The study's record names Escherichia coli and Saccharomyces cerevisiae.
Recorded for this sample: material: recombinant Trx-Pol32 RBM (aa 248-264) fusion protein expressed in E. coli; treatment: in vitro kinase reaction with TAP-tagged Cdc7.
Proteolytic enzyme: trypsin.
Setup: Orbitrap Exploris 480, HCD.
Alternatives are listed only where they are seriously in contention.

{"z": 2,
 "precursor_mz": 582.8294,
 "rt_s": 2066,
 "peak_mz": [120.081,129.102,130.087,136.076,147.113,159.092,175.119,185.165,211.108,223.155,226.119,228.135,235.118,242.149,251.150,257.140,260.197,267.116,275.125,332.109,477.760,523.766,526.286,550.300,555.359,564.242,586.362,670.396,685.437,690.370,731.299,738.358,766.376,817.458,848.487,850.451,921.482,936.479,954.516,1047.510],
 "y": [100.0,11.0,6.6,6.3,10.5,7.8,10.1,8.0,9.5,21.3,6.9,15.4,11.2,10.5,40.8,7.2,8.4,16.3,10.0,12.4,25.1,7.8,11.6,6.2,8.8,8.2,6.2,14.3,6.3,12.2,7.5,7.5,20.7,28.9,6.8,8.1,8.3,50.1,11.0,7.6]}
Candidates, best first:
1. LPHFDAVIPR (firm)
Mods: none | Elemental formula: C55H85N15O13 | Monoisotopic mass: 1163.6451 Da | Mass error: -0.8 ppm | Order not fixed by the main ion series: A6-P9
Marked peaks: 120.081 -> imm F, 175.119 -> y1, 477.760 -> y8^2+, 526.286 -> y9^2+, 555.359 -> y5, 670.396 -> y6, 817.458 -> y7, 954.516 -> y8